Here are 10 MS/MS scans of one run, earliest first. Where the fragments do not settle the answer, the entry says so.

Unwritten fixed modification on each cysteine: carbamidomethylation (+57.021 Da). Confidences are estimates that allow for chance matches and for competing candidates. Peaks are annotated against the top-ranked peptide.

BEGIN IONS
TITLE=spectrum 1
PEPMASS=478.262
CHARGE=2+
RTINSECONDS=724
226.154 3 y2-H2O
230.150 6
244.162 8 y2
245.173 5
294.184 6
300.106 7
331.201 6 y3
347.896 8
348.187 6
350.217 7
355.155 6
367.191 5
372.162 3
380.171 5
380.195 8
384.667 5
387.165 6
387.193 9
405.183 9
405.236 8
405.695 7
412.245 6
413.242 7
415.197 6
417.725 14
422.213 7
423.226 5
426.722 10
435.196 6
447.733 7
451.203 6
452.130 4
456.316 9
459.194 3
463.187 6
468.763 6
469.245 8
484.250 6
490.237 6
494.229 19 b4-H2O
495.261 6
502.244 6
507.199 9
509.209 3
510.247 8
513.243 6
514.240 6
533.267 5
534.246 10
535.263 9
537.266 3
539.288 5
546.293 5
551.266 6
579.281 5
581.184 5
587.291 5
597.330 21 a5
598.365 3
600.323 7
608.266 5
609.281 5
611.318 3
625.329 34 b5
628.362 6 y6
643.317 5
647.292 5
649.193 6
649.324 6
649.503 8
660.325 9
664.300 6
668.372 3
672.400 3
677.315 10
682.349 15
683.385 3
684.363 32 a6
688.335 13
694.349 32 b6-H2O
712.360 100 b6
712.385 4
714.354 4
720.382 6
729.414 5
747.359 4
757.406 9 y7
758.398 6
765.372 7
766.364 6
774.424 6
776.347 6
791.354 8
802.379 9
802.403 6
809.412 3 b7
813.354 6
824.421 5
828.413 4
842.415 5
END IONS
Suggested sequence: (ac)-REPSLSPK (prob. 85%)
Mods: acetylation on the N-terminus | Formula: C41H70N12O14 | Share of listed intensity explained: 33% | Protein's organism: Homo sapiens | Precursor neutral mass: 954.509 Da

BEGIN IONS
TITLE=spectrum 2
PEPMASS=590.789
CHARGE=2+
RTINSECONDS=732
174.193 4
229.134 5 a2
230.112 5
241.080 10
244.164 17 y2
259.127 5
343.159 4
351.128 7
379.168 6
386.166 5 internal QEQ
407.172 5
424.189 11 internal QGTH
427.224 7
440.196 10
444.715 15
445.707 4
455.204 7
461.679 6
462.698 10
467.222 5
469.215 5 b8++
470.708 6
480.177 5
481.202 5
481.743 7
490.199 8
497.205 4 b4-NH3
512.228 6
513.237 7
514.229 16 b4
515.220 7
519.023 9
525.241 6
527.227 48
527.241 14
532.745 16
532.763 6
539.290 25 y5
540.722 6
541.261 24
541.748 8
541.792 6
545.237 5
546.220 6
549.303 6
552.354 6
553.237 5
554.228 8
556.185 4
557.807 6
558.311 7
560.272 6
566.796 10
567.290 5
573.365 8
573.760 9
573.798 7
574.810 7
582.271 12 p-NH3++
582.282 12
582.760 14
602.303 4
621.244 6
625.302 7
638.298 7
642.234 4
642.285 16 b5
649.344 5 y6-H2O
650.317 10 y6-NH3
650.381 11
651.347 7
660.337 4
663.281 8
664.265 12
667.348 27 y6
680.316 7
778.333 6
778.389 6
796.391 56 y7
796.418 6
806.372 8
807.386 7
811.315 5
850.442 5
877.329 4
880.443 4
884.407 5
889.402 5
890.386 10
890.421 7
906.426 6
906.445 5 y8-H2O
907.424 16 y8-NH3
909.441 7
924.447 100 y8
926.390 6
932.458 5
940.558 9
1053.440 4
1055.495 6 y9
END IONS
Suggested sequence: (+26)-VMQEQGTHPK (prob. 80%)
Precursor neutral mass: 1179.563 Da

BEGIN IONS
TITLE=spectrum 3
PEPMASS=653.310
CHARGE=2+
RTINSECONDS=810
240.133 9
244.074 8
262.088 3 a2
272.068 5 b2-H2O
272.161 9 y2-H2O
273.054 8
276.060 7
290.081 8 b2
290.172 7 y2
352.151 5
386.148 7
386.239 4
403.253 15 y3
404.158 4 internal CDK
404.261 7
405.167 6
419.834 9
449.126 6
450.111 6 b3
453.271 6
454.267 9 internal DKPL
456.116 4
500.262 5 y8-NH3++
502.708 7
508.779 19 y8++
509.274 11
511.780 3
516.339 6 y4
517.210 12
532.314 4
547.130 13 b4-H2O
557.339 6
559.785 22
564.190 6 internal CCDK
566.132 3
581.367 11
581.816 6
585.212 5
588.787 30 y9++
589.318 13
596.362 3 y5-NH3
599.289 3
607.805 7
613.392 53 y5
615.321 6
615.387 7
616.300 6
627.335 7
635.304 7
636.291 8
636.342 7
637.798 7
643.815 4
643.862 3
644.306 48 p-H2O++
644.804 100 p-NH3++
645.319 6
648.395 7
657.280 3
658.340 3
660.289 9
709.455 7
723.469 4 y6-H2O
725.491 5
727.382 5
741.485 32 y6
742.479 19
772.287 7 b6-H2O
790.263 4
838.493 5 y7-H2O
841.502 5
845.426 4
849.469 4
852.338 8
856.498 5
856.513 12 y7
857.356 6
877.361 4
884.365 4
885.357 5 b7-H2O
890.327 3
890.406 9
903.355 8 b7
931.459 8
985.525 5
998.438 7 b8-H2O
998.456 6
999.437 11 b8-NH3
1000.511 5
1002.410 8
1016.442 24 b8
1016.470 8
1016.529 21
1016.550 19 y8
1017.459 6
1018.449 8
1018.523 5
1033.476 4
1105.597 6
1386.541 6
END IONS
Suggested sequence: ECCDKPLLE(me)K (prob. 90%)
Mods: methylation on E9 | Formula: C54H92N14O19S2 | Share of listed intensity explained: 50% | Protein's organism: Bos taurus | Precursor neutral mass: 1304.605 Da

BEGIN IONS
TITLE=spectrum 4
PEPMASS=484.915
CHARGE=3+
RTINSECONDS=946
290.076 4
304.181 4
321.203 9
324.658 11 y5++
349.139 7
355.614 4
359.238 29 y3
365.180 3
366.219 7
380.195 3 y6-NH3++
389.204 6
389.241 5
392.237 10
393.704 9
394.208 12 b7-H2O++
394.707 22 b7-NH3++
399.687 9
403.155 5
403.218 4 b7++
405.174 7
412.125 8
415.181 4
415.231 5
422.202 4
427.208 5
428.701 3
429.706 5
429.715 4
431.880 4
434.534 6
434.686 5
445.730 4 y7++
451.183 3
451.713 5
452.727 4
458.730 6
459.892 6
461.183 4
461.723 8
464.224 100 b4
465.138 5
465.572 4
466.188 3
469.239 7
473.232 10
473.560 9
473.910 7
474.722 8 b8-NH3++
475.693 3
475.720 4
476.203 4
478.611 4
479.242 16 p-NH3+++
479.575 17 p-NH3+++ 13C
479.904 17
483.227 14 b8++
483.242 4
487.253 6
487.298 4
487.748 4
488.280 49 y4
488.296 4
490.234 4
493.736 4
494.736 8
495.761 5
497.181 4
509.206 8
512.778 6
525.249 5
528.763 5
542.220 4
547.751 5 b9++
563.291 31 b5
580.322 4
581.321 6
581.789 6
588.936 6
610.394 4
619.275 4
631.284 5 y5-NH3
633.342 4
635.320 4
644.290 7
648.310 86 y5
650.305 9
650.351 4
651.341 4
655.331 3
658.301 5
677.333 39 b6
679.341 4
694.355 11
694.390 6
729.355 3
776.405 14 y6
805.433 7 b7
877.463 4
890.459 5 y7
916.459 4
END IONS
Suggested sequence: RGLDVNKCEIAR + a sodium ion in place of a proton (+21.982 Da) (site open) (prob. 90%)
Protein's organism: Homo sapiens | Precursor neutral mass: 1451.723 Da

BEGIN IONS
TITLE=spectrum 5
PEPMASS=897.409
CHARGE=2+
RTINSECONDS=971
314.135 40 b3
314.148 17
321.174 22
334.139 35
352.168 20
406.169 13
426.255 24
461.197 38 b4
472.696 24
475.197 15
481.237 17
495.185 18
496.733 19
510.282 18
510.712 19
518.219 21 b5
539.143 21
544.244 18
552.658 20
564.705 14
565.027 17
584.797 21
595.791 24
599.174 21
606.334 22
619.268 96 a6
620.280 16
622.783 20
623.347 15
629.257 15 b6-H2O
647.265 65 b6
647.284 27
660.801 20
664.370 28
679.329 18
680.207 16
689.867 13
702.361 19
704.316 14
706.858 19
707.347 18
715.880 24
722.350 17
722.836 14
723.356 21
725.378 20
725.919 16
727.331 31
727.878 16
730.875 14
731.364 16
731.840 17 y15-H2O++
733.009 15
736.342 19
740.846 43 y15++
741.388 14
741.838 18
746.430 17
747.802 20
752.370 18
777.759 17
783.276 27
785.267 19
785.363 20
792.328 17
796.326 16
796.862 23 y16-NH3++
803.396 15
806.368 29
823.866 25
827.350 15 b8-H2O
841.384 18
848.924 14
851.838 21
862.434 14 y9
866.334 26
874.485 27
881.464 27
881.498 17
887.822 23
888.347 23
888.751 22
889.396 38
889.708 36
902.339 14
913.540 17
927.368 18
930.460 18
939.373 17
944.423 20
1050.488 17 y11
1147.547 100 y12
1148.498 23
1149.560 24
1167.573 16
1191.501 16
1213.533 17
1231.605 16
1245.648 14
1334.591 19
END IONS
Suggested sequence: (ac)-AAEFGEPTSEQTGTAAGK (prob. 40%)
Precursor neutral mass: 1792.803 Da

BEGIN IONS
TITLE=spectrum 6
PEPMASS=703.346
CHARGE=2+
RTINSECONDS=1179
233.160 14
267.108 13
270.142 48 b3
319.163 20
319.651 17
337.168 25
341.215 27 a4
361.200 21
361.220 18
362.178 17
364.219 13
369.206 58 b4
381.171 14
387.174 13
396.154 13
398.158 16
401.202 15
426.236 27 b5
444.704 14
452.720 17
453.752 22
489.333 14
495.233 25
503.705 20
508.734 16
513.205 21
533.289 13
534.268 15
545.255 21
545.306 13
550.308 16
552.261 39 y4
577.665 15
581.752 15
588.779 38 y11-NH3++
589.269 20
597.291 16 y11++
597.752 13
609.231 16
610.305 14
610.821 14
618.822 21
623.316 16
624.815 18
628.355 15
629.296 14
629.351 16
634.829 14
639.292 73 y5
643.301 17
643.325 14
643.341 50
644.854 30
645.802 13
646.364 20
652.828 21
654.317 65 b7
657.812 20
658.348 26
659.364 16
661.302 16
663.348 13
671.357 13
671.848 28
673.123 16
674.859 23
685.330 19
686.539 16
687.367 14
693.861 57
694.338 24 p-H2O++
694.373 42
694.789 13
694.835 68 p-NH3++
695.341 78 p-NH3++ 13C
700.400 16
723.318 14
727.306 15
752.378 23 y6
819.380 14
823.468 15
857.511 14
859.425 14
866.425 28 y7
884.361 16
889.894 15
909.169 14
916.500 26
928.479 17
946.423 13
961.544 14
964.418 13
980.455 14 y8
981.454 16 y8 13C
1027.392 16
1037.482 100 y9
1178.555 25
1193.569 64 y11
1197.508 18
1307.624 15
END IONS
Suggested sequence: (+26)-VSGVGNNISFEEK (prob. 90%)
Mods: an acetaldehyde adduct on the N-terminus | Share of listed intensity explained: 35% | Protein's organism: Homo sapiens | Precursor neutral mass: 1404.677 Da

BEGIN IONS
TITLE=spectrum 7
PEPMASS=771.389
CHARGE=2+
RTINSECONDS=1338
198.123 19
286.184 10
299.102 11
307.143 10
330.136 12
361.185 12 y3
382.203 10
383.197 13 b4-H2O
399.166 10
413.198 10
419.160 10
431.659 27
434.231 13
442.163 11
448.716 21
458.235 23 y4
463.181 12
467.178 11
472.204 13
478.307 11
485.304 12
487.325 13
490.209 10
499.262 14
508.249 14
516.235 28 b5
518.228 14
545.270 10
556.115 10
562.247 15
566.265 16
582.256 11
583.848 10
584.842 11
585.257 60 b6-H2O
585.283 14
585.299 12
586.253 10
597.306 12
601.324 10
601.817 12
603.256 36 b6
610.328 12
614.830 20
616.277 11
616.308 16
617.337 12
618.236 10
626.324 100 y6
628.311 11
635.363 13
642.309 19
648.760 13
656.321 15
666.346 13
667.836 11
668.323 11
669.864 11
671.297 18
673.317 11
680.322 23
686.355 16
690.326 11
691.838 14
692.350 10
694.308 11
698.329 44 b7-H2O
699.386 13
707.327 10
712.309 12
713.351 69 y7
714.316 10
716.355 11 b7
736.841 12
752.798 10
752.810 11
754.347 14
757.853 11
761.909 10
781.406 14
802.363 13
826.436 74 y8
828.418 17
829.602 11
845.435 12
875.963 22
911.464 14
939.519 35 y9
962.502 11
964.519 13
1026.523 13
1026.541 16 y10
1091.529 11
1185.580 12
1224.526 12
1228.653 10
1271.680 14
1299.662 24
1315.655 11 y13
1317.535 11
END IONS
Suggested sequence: (ac)-ALSSDSILSPAPDAR (prob. 90%)
Mods: acetylation on the N-terminus | Formula: C65H108N18O25 | Share of listed intensity explained: 32% | Protein's organism: Homo sapiens | Precursor neutral mass: 1540.763 Da

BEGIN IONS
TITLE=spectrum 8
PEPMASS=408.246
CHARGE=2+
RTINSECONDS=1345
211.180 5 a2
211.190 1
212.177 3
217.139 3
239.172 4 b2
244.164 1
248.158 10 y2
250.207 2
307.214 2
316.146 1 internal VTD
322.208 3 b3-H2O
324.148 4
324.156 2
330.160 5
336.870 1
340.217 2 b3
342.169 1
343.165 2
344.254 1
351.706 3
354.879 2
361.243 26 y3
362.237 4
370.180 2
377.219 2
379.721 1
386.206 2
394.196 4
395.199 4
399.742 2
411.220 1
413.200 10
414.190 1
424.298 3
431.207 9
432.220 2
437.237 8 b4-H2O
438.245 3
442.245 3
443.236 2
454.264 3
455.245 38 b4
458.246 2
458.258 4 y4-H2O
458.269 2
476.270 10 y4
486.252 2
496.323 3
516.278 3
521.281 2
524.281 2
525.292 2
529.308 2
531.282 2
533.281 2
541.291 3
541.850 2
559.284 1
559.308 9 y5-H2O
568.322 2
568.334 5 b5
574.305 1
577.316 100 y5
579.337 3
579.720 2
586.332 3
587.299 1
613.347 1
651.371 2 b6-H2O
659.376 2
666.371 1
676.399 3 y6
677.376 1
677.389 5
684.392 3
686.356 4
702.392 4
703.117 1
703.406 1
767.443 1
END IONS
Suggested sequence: (+26)-LVTDLTK (prob. 25%)
Precursor neutral mass: 814.477 Da

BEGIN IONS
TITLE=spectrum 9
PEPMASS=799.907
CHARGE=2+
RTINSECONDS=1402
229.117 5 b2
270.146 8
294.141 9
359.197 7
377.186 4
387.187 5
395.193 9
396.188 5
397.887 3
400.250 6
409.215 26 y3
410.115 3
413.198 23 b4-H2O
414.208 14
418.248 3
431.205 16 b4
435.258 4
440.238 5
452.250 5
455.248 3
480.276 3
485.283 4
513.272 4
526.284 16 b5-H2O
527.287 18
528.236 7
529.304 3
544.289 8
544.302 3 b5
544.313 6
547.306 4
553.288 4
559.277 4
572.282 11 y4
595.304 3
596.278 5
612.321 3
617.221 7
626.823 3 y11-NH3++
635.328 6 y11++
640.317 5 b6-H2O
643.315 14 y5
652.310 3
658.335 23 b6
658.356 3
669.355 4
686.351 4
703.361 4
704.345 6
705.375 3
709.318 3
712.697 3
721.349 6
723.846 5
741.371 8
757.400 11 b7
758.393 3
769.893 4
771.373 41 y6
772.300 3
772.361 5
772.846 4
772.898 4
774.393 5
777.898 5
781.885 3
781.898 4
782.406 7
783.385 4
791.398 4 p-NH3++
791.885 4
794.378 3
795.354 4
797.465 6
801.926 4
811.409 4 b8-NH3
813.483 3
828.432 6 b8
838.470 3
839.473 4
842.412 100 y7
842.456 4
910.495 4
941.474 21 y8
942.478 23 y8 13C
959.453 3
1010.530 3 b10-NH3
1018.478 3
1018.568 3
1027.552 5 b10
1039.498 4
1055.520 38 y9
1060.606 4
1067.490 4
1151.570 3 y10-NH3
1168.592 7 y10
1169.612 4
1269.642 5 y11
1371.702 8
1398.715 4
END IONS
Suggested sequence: (ac)-VSTTLNVAQAYYAR (prob. 90%)
Mods: acetylation on the N-terminus | Formula: C71H111N19O23 | Share of listed intensity explained: 54% | Protein's organism: Homo sapiens | Precursor neutral mass: 1597.799 Da

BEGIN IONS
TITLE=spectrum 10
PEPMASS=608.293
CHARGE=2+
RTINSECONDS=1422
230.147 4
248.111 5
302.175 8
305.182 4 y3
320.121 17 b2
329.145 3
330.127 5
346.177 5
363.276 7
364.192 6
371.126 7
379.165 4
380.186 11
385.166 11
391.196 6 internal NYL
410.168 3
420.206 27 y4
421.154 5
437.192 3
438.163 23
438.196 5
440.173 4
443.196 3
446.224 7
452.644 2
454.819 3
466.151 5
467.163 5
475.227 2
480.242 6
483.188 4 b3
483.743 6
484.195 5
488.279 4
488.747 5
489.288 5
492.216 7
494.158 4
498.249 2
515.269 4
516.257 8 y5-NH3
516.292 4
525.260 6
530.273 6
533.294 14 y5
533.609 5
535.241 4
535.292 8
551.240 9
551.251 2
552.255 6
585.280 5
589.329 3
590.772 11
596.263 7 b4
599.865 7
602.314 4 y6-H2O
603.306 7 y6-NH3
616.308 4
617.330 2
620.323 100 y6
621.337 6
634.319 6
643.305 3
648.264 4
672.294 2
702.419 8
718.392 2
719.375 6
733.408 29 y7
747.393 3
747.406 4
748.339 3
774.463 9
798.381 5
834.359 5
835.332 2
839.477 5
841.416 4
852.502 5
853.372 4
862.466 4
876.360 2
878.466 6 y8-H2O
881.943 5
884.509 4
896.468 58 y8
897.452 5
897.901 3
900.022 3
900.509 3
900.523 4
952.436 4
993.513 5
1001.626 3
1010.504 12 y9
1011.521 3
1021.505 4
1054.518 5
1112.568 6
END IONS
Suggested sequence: (ac)-YNYLSLDSAK (prob. 80%)
Precursor neutral mass: 1214.571 Da

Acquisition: Sample organism: Homo sapiens. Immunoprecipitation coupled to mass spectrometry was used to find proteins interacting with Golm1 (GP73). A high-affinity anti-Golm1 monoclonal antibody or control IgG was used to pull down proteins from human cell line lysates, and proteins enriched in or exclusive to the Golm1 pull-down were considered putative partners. Sample conditions: strain: HIEC-6; treatment: anti-Golm1 (GP73) antibody pull-down; extract: immunoprecipitation. Proteolysis: trypsin. The measurements were made on Bruker Daltonics timsTOF series.